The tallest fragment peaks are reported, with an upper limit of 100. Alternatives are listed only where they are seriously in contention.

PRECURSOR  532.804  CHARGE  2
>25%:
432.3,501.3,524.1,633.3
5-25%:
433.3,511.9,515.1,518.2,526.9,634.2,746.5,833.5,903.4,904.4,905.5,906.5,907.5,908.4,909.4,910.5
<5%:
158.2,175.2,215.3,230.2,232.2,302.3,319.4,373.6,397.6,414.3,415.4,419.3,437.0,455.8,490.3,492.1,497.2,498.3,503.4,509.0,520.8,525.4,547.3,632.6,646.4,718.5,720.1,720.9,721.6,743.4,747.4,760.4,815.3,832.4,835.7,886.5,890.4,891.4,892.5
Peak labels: 175.2 -> y1, 302.3 -> y3-NH3, 419.3 -> b1, 432.3 -> y4, 433.3 -> y4 13C, 501.3 -> b2-NH3, 518.2 -> b2, 524.1 -> precursor-H2O^2+, 633.3 -> b3, 634.2 -> b3 13C, 646.4 -> y6, 718.5 -> a4, 746.5 -> b4, 747.4 -> b4 13C, 833.5 -> b5, 890.4 -> b6, 891.4 -> b6 13C
Suggested sequence: [+304.2071]-NVDLSGR (99%)
Formula: C38[13C]7H78N12[15N]2O15
Matched intensity: 63%
Protein match: Nibrin (NBN, O60934)
Position in protein: 209-215
Species: Homo sapiens
Measured neutral mass: 1063.593 Da

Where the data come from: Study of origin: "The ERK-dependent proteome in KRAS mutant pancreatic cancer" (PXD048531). The sample under study is from Homo sapiens. Sample conditions: material: cultured cells; health: pancreatic ductal adenocarcinoma (KRAS mutant); extract: total peptides (global proteome); multiplexed conditions: SCH772984 1 uM vs vehicle (DMSO), 1 h and 24 h; fraction: 15. Protein digestion was performed with trypsin. Instrument = Orbitrap Fusion Lumos; fragmentation = CID. Fragment masses are of low resolution, good to about 0.5 m/z.